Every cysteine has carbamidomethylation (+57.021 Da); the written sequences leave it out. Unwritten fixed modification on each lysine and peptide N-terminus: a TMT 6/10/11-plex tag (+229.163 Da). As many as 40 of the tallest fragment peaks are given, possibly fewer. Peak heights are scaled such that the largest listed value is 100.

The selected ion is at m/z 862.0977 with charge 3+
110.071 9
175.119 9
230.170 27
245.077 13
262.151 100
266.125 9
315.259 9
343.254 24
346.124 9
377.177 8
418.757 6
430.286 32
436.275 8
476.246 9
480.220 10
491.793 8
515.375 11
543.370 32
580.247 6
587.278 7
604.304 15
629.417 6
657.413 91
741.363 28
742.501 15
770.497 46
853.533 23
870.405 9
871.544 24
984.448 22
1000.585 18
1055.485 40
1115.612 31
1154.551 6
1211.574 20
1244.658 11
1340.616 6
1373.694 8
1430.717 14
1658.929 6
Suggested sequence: LSINLTEDEEGVANEHQVDSR
P(correct): 99%
Modifications: only the fixed ones; Calculated monoisotopic mass: 2583.2615 Da; Backbone bonds with an ion: 20 of 20; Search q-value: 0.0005; Organism: Mus musculus; Order taken from the database: none
Peak annotations: 110.071 -> immonium H, 175.119 -> y1+, 230.170 -> intact tag, 245.077 -> internal ED, 262.151 -> y2+, 266.125 -> internal HQ, 315.259 -> a1+, 343.254 -> b1+, 346.124 -> internal TED, 377.177 -> y3+, 430.286 -> b2+, 476.246 -> y4+, 480.220 -> internal HQVD, 515.375 -> a3+, 543.370 -> b3+, 587.278 -> y5-NH3+, 604.304 -> y5+, 629.417 -> a4+, 657.413 -> b4+, 741.363 -> y6+, 742.501 -> a5+, 770.497 -> b5+, 853.533 -> b6-H2O+, 870.405 -> y7+, 871.544 -> b6+, 984.448 -> y8+, 1000.585 -> b7+, 1055.485 -> y9+, 1115.612 -> b8+, 1154.551 -> y10+, 1211.574 -> y11+, 1244.658 -> b9+, 1340.616 -> y12+, 1373.694 -> b10+, 1430.717 -> b11+

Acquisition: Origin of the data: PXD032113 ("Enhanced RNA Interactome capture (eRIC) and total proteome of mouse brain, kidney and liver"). Species of origin: Mus musculus. The sample: strain: C57BL/6J; genotype: wild type. Proteins were proteolysed with trypsin. The data come from Orbitrap Fusion Lumos.